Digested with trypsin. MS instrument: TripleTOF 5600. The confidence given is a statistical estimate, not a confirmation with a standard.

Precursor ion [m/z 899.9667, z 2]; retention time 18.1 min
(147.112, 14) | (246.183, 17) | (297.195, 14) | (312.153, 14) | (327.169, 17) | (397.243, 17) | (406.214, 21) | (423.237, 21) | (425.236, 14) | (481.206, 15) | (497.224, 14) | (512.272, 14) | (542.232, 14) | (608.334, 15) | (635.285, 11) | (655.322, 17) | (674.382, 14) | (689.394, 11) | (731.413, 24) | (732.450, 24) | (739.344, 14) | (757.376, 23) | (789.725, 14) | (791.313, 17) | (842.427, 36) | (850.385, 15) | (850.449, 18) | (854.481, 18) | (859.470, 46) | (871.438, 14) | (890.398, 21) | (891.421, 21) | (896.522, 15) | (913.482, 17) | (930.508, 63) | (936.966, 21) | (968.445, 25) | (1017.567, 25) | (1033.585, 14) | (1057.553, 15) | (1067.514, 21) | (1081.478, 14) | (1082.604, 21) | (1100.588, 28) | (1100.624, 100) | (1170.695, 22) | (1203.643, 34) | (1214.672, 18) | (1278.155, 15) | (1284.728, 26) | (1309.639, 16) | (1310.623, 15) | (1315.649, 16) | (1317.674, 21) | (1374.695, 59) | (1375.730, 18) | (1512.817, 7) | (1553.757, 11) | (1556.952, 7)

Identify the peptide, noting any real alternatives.
VPDIGNGEGEVIELMVK (confident)

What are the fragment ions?
1374.70 → y13
1203.64 → y11
968.45 → b10
1017.57 → y9
1317.67 → y12
1067.51 → b11
850.45 → y16(2+)
246.18 → y2
397.24 → a4
1309.64 → b13
147.11 → y1
425.24 → b4
312.15 → b3
1553.76 → b15

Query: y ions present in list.
y1, y2, y9, y11, y12, y13 and y16.

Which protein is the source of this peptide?
Acetyltransferase component of pyruvate dehydrogenase complex (SAMN05444065_105163, A0AB38BRV7), residues 7 to 23; number of other genes with the same peptide: 7.